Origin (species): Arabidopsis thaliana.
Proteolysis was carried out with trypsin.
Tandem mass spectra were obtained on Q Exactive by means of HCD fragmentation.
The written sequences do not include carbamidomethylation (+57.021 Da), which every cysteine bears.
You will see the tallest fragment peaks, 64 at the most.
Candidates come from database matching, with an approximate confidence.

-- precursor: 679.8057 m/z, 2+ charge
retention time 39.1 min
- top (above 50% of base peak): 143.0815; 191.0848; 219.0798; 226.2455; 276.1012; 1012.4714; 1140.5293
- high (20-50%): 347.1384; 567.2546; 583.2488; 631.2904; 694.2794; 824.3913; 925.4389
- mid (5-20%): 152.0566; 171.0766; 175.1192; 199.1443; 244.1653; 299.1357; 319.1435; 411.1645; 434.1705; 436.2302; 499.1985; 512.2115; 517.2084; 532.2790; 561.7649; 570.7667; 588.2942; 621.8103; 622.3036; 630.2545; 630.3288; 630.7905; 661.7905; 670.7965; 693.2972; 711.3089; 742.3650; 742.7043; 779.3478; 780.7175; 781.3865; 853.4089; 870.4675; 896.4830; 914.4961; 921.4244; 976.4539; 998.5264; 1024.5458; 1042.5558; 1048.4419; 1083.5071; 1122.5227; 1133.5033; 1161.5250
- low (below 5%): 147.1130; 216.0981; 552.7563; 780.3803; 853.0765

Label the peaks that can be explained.
y1 147.1130, y2 244.1653, y3 411.1645, y4 512.2115, y5 583.2488, y6 711.3089, y7 824.3913, y8 925.4389, y9 1012.4714, y10 1083.5071, y11 1140.5293, y11++ 570.7667, b2 219.0798, b3 276.1012, b4 347.1384, b5 434.1705, y6-H2O 693.2972, y6-NH3 694.2794, y9-H3PO4 914.4961, y11-H3PO4 1042.5558, y11-H2O 1122.5227, y11-H2O++ 561.7649, b6-H2O 517.2084, a2 191.0848, a4 319.1435, prec-H2O++ 670.7965, int. GAS 216.0981

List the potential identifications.
SMGASTLQATS(ph)PK (confidence 98%)

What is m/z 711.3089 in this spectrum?
What appears at m/z 711.3089 is y6, namely the last 6 residues (QATSPK), charge 1+.

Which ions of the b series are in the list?
b2, b3, b4 and b5.